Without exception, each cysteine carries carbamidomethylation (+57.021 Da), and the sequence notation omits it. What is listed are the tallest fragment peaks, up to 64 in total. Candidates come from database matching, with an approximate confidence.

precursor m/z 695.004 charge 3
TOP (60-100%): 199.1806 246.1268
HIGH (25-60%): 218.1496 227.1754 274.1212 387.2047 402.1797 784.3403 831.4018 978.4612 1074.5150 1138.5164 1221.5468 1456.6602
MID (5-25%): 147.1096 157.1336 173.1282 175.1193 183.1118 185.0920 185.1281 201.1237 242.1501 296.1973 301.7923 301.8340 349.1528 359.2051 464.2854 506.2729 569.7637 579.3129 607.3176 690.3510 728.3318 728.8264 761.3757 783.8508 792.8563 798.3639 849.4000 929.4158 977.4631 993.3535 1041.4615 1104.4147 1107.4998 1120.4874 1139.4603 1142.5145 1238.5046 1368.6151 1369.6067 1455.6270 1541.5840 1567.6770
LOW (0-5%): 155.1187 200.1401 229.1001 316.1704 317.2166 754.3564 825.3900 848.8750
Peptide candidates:
* LLCLQSFNEFHDDFVAK	99%
Mods: only the fixed ones; Backbone bonds with an ion: 12 of 16; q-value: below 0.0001; Organism: Sordaria macrospora; Stretches of unproven order: L4-Q5, H11-D12, A16-K17
Peak annotations: 199.1806 a2, 200.1401 y2-H2O, 201.1237 y2-NH3, 218.1496 y2, 227.1754 b2, 317.2166 y3, 359.2051 a3, 387.2047 b3, 402.1797 int. CLQ, 464.2854 y4, 579.3129 y5, 728.3318 y12 2+, 783.8508 y13-NH3 2+, 831.4018 y7, 978.4612 y8, 1107.4998 y9, 1221.5468 y10, 1368.6151 y11

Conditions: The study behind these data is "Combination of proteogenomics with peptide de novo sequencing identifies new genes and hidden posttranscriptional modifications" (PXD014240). Sample from Sordaria macrospora. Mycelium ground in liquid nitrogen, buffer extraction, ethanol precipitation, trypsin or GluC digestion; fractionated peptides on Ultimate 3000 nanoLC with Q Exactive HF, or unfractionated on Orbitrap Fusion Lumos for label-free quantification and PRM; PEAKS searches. Sample details: strain: R19027 (wild type); genotype: wild type; genome: PRJNA391581; material: mycelium; time: 7 days; medium: BMM liquid medium; method: trypsin digestion, pH 8. The peptides result from digestion with trypsin.